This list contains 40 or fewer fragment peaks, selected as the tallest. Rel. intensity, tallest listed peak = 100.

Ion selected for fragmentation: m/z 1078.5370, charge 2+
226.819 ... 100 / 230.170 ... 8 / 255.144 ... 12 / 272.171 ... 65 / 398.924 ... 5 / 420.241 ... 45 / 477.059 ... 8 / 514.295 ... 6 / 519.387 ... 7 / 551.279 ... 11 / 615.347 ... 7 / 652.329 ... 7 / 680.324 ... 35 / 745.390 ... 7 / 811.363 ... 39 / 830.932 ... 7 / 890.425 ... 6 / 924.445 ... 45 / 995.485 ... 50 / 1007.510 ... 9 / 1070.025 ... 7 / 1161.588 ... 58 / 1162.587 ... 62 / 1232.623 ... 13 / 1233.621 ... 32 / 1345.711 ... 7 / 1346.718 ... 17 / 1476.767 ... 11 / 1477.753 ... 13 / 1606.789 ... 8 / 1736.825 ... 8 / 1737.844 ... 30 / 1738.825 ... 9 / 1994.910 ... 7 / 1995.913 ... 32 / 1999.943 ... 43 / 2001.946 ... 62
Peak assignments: 272.171 y2 +PR, 514.295 y4 +LE, 615.347 y5 +T, 1007.510 y8 +YTQ, 1161.588 y10 +PG, 1232.623 y11 +A, 1345.711 y12 +L, 1476.767 y13 +M, 1736.825 y15 +ME, 420.241 b1 +[TMTpro]-D, 551.279 b2 +M, 680.324 b3 +E, 811.363 b4 +M, 924.445 b5 +L, 995.485 b6 +A, 255.144 y2-17, 1737.844 b13-18, 1738.825 b13-17, 652.329 a3, 1070.025 precursor-17(2+), 1162.587 y10 isotope
Top candidate: [TMTpro]-DMEMLAPGYTQTLEPR
Confidence: 0.99
Chemical formula: C87[13C]7H151N21[15N]2O30S2 | Calculated mass: 2155.0614 Da | Observed mass: 2155.059 Da | Residues whose order the peaks leave open: P7-G8, Y9-Q11, L13-E14, P15-R16

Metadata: Cleavage enzyme: trypsin. Source instrument: Orbitrap Fusion Lumos.